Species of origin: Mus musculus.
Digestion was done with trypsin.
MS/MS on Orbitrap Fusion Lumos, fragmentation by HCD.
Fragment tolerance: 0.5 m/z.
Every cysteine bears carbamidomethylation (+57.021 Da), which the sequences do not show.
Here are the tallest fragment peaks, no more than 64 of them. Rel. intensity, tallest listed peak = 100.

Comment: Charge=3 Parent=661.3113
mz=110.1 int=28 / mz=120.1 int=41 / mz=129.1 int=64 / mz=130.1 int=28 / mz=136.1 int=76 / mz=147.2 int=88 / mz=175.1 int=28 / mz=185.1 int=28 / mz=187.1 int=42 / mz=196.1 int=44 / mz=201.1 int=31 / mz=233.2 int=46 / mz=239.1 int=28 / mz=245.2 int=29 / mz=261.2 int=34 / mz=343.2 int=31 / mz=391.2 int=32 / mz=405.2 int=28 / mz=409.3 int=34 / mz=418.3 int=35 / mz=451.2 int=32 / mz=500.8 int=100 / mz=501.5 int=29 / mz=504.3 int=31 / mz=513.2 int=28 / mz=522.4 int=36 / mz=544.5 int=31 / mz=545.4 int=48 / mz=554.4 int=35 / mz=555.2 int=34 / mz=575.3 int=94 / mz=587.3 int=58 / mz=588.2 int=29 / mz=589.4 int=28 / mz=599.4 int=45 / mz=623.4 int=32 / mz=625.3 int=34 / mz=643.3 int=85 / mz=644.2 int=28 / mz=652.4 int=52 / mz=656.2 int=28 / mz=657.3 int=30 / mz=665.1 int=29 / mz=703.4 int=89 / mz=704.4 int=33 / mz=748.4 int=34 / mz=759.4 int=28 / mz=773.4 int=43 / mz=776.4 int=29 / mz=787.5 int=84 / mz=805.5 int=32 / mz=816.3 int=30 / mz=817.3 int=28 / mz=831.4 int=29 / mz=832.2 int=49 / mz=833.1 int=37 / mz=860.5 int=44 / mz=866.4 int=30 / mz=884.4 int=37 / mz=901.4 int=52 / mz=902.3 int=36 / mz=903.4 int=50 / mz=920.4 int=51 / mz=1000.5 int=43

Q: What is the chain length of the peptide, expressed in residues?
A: Peptide length = 17 residues.

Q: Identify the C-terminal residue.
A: Arginine (R).

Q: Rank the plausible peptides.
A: PM[Oxidation]YQETSEPSLQALESR (prob. 99%)

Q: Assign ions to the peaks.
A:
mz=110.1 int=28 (?) / mz=120.1 int=41 (?) / mz=129.1 int=64 (?) / mz=130.1 int=28 (?) / mz=136.1 int=76 (Imm-Y) / mz=147.2 int=88 (?) / mz=175.1 int=28 (y1+) / mz=185.1 int=28 (?) / mz=187.1 int=42 (?) / mz=196.1 int=44 (?) / mz=201.1 int=31 (?) / mz=233.2 int=46 (?) / mz=239.1 int=28 (?) / mz=245.2 int=29 (b2+) / mz=261.2 int=34 (?) / mz=343.2 int=31 (?) / mz=391.2 int=32 (y3+) / mz=405.2 int=28 (?) / mz=409.3 int=34 (?) / mz=418.3 int=35 (?) / mz=451.2 int=32 (?) / mz=500.8 int=100 (y9++) / mz=501.5 int=29 (?) / mz=504.3 int=31 (y4+) / mz=513.2 int=28 (?) / mz=522.4 int=36 (?) / mz=544.5 int=31 (?) / mz=545.4 int=48 (?) / mz=554.4 int=35 (?) / mz=555.2 int=34 (?) / mz=575.3 int=94 (y5+) / mz=587.3 int=58 (?) / mz=588.2 int=29 (?) / mz=589.4 int=28 (?) / mz=599.4 int=45 (?) / mz=623.4 int=32 (?) / mz=625.3 int=34 (?) / mz=643.3 int=85 (?) / mz=644.2 int=28 (?) / mz=652.4 int=52 (?) / mz=656.2 int=28 (?) / mz=657.3 int=30 (?) / mz=665.1 int=29 (b5+) / mz=703.4 int=89 (y6+) / mz=704.4 int=33 (?) / mz=748.4 int=34 (?) / mz=759.4 int=28 (?) / mz=773.4 int=43 (?) / mz=776.4 int=29 (?) / mz=787.5 int=84 (?) / mz=805.5 int=32 (?) / mz=816.3 int=30 (y7+) / mz=817.3 int=28 (?) / mz=831.4 int=29 (?) / mz=832.2 int=49 (?) / mz=833.1 int=37 (?) / mz=860.5 int=44 (?) / mz=866.4 int=30 (?) / mz=884.4 int=37 (?) / mz=901.4 int=52 (?) / mz=902.3 int=36 (?) / mz=903.4 int=50 (y8+) / mz=920.4 int=51 (?) / mz=1000.5 int=43 (y9+)

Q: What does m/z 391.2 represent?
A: m/z 391.2 is assigned as y3+, that is, the last 3 residues (ESR), charge 1+.

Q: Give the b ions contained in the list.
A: b2 and b5.